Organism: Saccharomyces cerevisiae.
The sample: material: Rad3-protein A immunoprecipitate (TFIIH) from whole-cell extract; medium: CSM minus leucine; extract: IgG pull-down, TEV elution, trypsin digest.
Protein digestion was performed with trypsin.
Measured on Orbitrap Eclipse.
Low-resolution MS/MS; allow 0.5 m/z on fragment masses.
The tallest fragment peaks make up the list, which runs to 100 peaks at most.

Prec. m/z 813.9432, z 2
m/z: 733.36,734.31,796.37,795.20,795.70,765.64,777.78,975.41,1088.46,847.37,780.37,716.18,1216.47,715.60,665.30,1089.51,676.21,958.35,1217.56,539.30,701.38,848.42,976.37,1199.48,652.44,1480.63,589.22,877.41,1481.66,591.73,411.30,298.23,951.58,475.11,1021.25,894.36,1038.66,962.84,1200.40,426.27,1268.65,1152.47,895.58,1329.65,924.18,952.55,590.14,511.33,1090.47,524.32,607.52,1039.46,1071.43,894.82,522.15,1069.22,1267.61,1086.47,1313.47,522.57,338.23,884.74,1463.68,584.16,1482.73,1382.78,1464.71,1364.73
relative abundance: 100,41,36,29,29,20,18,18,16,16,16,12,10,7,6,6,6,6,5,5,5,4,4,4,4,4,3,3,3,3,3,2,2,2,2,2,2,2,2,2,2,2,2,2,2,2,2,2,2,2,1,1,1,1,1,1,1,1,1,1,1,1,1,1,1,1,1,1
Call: LLALQLQNGSNDNVK
Reliability: confident, 99%
Next best: none found
PTMs: none | Elemental formula: C69H119N21O24 | Monoisotopic mass: 1625.8737 Da | Error: -1.1 ppm | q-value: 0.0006 | Protein's organism: Saccharomyces cerevisiae | Observed mass: 1625.872 Da | Stretches of unproven order: L1-A3, D12-V14
Peak annotations: b3 298.23, b4 411.30, y4 475.11, b5 539.30, y5 589.22, b6 652.44, y12 2+ 665.30, y6 676.21, y7-NH3 716.18, y7 733.36, y7 iso1 734.31, b7 780.37, y8 847.37, y8 iso1 848.42, b8-NH3 877.41, b9 951.58, b9 iso1 952.55, y9-NH3 958.35, y9 975.41, y9 iso1 976.37, y10 1088.46, y10 iso1 1089.51, y11-NH3 1199.48, y11-NH3 iso1 1200.40, y11 1216.47, y11 iso1 1217.56, b14 1480.63, b14 iso1 1481.66